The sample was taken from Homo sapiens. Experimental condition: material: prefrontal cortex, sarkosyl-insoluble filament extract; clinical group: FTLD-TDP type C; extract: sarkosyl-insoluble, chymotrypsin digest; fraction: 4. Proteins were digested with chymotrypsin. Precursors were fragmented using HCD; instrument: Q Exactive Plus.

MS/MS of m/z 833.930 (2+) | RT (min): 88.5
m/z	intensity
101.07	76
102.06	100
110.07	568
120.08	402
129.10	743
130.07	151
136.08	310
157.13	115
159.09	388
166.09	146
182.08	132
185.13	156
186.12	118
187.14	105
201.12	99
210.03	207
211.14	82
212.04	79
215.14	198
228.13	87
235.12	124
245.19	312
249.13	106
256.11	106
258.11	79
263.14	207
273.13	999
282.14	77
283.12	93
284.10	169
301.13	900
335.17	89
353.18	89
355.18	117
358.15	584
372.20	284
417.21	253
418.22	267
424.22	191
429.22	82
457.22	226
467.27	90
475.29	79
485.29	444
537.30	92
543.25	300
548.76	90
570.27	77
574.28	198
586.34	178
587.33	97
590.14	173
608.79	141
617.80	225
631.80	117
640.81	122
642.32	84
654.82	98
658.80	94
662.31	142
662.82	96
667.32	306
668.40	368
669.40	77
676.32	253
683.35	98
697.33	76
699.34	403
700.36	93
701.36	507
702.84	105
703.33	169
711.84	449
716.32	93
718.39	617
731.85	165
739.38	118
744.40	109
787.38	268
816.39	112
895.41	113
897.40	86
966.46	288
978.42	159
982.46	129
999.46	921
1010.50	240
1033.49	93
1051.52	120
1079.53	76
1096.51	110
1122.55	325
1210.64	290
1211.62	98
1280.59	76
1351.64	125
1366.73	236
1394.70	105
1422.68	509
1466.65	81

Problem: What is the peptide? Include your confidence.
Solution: NWGVSSRPDPPSAAIL
Confidence in the match: 99%
Alternatives: none in contention

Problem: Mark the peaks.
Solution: 245.19 (y2), 668.40 (y7), 1210.64 (y12), 1366.73 (y14), 301.13 (b2), 358.15 (b3), 457.22 (b4), 787.38 (b7), 999.46 (b9), 1096.51 (b10), 548.76 (b10++), 1280.59 (b12), 640.81 (b12++), 1351.64 (b13), 676.32 (b13++), 1422.68 (b14), 711.84 (b14++), 283.12 (b2-H2O), 284.10 (b2-NH3), 631.80 (b12-H2O++), 667.32 (b13-H2O++), 702.84 (b14-H2O++), 703.33 (b14-NH3++), 273.13 (a2), 429.22 (a4), 282.14 (int PPS), 353.18 (int PPSA), 424.22 (int PPSAA), 537.30 (int PPSAAI), 159.09 (imm. W)

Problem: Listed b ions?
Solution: b2, b3, b4, b7, b9, b10, b12, b13 and b14.

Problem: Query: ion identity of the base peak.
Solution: m/z 273.13: a2, the first 2 residues (NW), charge 1+, minus CO.

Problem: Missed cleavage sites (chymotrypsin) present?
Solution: Yes, 1: after W2.

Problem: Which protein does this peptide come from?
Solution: Extended synaptotagmin-1 (ESYT1, Q9BSJ8), residues 465 to 480.